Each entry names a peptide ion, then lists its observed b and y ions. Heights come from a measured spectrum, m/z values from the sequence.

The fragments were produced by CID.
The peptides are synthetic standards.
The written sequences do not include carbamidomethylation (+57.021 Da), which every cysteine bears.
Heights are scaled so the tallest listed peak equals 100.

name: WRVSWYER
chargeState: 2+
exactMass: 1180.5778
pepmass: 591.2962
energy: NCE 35
m_z: [175.1190, 265.1477, 304.1616, 327.1557, 343.1877, 442.2561, 467.2249, 498.2565, 504.2403, 529.2881, 653.3042, 715.3674, 740.3362, 839.4046, 878.4308, 1007.4734]
y: [18, 2, 3, 4, 19, 4, 9, 9, 2, 8, 10, 14, 33, 72, 23, 100]
annotation: ["y1+", "b4++", "y2+", "y4++", "b2+", "b3+", "y3+", "y7++", "b7++", "b4+", "y4+", "b5+", "y5+", "y6+", "b6+", "b7+"]

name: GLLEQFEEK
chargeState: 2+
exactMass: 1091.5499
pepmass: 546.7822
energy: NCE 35
m_z: [171.1128, 276.1554, 276.6368, 284.1969, 405.1980, 413.2395, 461.7295, 518.2715, 541.2980, 552.2664, 680.3250, 688.3665, 809.3676, 817.4091, 922.4517, 946.4517]
y: [7, 16, 4, 19, 17, 19, 100, 11, 2, 6, 44, 15, 78, 21, 52, 16]
annotation: ["b2+", "y2+", "y4++", "b3+", "y3+", "b4+", "y7++", "y8++", "b5+", "y4+", "y5+", "b6+", "y6+", "b7+", "y7+", "b8+"]

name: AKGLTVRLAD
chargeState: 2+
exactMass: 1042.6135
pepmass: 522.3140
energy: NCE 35
m_z: [200.1394, 205.0819, 257.1608, 363.7347, 370.2449, 420.2767, 455.7953, 471.2926, 474.2671, 486.7955, 570.3610, 573.3355, 674.3832, 726.4621, 787.4672, 839.5461, 844.4887]
y: [13, 1, 1, 2, 6, 6, 35, 5, 12, 20, 3, 13, 43, 4, 12, 2, 100]
annotation: ["b2+", "y2+", "b3+", "b7++", "b4+", "b8++", "b9++", "b5+", "y4+", "y9++", "b6+", "y5+", "y6+", "b7+", "y7+", "b8+", "y8+"]

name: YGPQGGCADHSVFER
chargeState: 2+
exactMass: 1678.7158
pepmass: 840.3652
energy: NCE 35
m_z: [446.2034, 451.2299, 503.2249, 550.2984, 560.2463, 617.7671, 637.3304, 681.7964, 688.7880, 720.2770, 730.3228, 753.3093, 758.8335, 774.3893, 791.3141, 889.4163, 906.3411, 960.4534, 1043.3999, 1120.4840, 1130.4320, 1177.5055, 1229.5004, 1234.5270, 1362.5856, 1376.5688, 1505.6115]
y: [3, 13, 2, 5, 2, 2, 22, 2, 5, 2, 100, 4, 34, 44, 5, 11, 18, 14, 16, 10, 4, 16, 9, 37, 2, 5, 10]
annotation: ["b4+", "y3+", "b5+", "y4+", "b6+", "y11++", "y5+", "y12++", "b13++", "b7+", "y13++", "b14++", "y14++", "y6+", "b8+", "y7+", "b9+", "y8+", "b10+", "y9+", "b11+", "y10+", "b12+", "y11+", "y12+", "b13+", "b14+"]